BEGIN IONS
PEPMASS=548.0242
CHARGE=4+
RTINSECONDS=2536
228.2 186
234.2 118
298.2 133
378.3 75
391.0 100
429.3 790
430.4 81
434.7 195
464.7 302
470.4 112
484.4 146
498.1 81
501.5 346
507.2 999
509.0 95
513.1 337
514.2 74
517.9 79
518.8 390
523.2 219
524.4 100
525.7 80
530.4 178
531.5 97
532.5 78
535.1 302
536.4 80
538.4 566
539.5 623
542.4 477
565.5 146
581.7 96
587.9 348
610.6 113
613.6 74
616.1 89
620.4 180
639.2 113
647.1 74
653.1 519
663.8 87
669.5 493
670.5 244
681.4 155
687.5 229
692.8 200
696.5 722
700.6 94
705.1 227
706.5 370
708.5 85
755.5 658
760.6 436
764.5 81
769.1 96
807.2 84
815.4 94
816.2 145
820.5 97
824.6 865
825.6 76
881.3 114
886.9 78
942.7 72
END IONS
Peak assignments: {"298.2": "y2", "429.3": "y3", "430.4": "y3 isotope", "464.7": "b14+++", "542.4": "y4", "565.5": "b5", "587.9": "b17+++ or y16+++", "610.6": "b12++", "639.2": "b13++", "687.5": "b14-H2O++", "692.8": "y19+++", "696.5": "b14++", "760.6": "b15++", "824.6": "b16++", "881.3": "b17++ or y16++"}
Sequences that fit:
- ISNIHTSGHGSQGDQQLMLR[+10.0083] (confidence 99%)
Modifications: a heavy SILAC label on R20
Theoretical neutral mass: 2188.0683 Da
Error: -0.3 ppm
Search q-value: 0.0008
Organism: Staphylococcus aureus
Stretches of unproven order: S2-H5, T6-Q12, L19-R20

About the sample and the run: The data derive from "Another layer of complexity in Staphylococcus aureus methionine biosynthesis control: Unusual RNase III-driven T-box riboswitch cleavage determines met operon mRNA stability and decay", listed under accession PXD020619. Species: Staphylococcus aureus subsp. aureus str. Newman. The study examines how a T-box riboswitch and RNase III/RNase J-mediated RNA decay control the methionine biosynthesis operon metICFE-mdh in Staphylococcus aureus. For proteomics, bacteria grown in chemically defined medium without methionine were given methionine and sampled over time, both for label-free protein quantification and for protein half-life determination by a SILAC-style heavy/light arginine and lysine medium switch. Peptides were generated by digestion with trypsin. Acquired with CID fragmentation. Low-resolution MS/MS; allow 0.5 m/z on fragment masses.